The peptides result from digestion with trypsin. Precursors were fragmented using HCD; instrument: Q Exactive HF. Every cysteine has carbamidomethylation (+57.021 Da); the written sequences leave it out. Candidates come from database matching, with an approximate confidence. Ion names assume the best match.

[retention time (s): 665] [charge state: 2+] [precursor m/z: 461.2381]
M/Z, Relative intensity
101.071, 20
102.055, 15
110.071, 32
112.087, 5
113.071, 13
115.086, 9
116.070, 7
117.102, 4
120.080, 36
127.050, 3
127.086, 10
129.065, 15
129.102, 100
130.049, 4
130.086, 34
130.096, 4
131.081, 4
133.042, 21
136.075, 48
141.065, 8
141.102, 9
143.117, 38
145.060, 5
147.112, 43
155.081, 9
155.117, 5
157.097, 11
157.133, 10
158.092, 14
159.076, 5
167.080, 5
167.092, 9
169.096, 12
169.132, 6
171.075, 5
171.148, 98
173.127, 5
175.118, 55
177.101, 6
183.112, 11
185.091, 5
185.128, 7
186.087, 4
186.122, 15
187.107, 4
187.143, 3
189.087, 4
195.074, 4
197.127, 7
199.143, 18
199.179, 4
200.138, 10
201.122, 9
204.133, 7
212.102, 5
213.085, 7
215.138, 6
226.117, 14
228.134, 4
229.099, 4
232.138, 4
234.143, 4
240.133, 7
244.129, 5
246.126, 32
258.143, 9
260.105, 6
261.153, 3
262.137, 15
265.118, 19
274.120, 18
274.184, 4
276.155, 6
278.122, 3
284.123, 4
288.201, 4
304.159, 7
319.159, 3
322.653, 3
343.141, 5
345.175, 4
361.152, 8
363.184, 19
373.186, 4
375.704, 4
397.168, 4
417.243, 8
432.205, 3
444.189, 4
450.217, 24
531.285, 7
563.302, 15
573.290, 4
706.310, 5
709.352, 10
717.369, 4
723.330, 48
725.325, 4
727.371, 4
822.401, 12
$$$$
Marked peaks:
129.102,y1-H2O
130.086,y1-NH3
133.042,immonium C(cam)
147.112,y1
171.148,a2
199.143,b2
244.129,y2-H2O
262.137,y2
343.141,internal-CLS-H2O
345.175,y3-H2O
361.152,internal-CLS
363.184,y3
373.186,internal-VCL
432.205,y4-H2O
450.217,y4
563.302,y5
706.310,y6-NH3
723.330,y6
822.401,y7
Top hit: VVCLSTDK (0.99)
Molecular formula: C38H68N10O14S; Calculated mass: 920.4637 Da; Error: -2.2 ppm; Observed mass: 920.462 Da; Order not shown by the fragments: none